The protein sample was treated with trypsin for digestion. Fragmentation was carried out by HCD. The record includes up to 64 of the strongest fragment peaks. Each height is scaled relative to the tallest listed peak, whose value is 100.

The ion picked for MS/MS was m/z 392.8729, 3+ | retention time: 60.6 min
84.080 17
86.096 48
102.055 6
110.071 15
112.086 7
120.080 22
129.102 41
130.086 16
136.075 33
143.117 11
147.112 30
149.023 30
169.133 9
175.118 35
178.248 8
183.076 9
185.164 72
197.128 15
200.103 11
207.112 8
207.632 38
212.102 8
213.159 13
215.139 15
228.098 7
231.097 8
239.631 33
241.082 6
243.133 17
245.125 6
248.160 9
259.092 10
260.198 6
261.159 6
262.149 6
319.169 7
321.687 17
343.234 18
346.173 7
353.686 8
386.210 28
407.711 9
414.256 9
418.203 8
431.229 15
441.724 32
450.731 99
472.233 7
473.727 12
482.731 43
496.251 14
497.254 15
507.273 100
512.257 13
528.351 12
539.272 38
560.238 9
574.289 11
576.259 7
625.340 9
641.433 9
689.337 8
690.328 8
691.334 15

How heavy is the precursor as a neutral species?
Neutral mass = 3 × (m/z − 1.00728) = 1175.597 Da.

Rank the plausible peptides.
VLEELDM[+15.9949]RR
Confidence in the match: 99%

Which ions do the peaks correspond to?
86.10 -> Imm-L/I; 102.06 -> Imm-E; 112.09 -> Imm-R-NH3; 175.12 -> y1; 185.16 -> a2; 207.63 -> y3-CH4SO++; 213.16 -> b2; 239.63 -> y3++; 321.69 -> y5-CH4SO++; 353.69 -> y5++; 386.21 -> y6-CH4SO++; 414.26 -> y3-CH4SO; 418.20 -> y6++; 450.73 -> y7-CH4SO++; 473.73 -> y7-H2O++; 482.73 -> y7++; 507.27 -> y8-CH4SO++; 539.27 -> y8++; 576.26 -> y4-NH3; 689.34 -> y5-NH3